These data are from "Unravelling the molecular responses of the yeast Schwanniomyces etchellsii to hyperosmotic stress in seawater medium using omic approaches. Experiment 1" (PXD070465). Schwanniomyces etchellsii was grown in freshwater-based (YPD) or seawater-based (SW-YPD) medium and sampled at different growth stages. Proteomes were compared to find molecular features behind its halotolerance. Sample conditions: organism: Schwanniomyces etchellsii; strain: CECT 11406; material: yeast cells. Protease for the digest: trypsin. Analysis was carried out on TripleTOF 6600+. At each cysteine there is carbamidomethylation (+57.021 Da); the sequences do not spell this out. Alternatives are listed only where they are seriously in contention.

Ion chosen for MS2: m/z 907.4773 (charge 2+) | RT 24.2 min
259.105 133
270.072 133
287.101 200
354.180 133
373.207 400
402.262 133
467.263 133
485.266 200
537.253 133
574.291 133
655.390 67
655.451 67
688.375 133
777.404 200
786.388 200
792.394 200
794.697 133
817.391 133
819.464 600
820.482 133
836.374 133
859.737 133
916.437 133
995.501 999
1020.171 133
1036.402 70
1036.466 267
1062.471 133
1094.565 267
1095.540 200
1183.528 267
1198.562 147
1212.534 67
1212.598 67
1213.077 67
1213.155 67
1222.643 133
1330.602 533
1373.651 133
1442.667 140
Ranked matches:
1. FITTEKVPYFGEINR	highly likely, 90%
PTMs: none; Formula: C85H128N20O24; Calculated mass: 1812.9410 Da; Share of listed intensity explained: 29%; Cleavages seen: 3 of 14; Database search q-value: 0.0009; Order not fixed by the main ion series: F1-I2, T3-K6, P8-R15
Assignments:
259.105 133 ?
270.072 133 ?
287.101 200 ?
354.180 133 ?
373.207 400 ?
402.262 133 ?
467.263 133 ?
485.266 200 ?
537.253 133 ?
574.291 133 b5-H2O
655.390 67 ?
655.451 67 ?
688.375 133 ?
777.404 200 y13 2+
786.388 200 ?
792.394 200 ?
794.697 133 ?
817.391 133 ?
819.464 600 b7
820.482 133 ?
836.374 133 ?
859.737 133 ?
916.437 133 ?
995.501 999 y8
1020.171 133 ?
1036.402 70 ?
1036.466 267 ?
1062.471 133 ?
1094.565 267 y9
1095.540 200 ?
1183.528 267 ?
1198.562 147 ?
1212.534 67 ?
1212.598 67 ?
1213.077 67 ?
1213.155 67 ?
1222.643 133 ?
1330.602 533 ?
1373.651 133 ?
1442.667 140 ?